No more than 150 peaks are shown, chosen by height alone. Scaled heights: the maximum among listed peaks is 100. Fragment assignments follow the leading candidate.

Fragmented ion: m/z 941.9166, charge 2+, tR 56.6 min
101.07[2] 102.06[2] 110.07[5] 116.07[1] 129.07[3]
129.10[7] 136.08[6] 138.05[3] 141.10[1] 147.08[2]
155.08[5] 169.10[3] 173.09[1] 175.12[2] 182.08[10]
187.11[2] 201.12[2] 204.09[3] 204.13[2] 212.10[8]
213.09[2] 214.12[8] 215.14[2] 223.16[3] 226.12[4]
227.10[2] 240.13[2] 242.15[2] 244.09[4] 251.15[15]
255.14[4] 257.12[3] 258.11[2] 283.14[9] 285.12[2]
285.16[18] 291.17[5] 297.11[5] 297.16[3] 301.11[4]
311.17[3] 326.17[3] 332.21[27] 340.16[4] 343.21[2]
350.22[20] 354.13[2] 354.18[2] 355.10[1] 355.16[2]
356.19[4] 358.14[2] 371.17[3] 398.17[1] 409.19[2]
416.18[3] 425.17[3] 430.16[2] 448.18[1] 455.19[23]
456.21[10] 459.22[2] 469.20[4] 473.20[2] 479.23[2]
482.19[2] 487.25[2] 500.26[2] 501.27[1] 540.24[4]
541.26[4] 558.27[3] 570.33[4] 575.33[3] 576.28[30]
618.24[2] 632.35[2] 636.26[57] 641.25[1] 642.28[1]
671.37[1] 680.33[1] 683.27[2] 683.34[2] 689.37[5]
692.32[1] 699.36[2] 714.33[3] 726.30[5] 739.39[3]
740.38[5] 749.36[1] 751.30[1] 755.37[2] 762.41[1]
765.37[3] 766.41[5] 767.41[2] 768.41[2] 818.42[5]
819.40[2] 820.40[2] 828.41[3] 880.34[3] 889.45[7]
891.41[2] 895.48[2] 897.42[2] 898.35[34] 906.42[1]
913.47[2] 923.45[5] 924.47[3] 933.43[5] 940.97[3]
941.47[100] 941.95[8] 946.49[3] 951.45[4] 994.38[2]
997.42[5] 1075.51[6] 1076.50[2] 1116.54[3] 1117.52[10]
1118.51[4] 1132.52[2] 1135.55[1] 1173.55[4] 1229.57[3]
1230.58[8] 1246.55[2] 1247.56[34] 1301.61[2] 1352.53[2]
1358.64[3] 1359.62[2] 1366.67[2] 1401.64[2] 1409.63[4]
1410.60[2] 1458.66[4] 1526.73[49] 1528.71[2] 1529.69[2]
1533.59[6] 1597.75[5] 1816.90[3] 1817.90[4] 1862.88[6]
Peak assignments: 182.08 y1, 297.11 y2, 354.13 y3, 425.17 y4, 482.19 y5, 636.26 y7, 994.38 y11, 1533.59 y18, 251.15 b2, 350.22 b3, 575.33 b6, 632.35 b7, 689.37 b8, 818.42 b9, 889.45 b10, 1075.51 b12, 1132.52 b13, 1247.56 b14, 1401.64 b16, 1458.66 b17, 1529.69 b18, 332.21 b3-H2O, 671.37 b8-H2O, 692.32 b16-H2O 2+, 223.16 a2, 212.10 int PGG, 226.12 int PGA, 244.09 int GGE, 258.11 int GEA, 283.14 int PGAG, 301.11 int GAGD, 340.16 int PGAGG, 455.19 int PGGAGD, 469.20 int PGAGGE, 102.06 imm. E, 110.07 imm. H, 136.08 imm. Y
Rank 1: HLVPGAGGEAGEGDPGGAGDY - 0.99
Theoretical neutral mass: 1881.8129 Da
Matched intensity: 36%
Bond coverage: 15 of 20
From protein: Polyadenylate-binding protein 2 (Pabpn1, Q8CCS6)
Species: Mus musculus

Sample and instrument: Taxonomy: Mus musculus. Protease digestion: not performed. The data come from Q Exactive.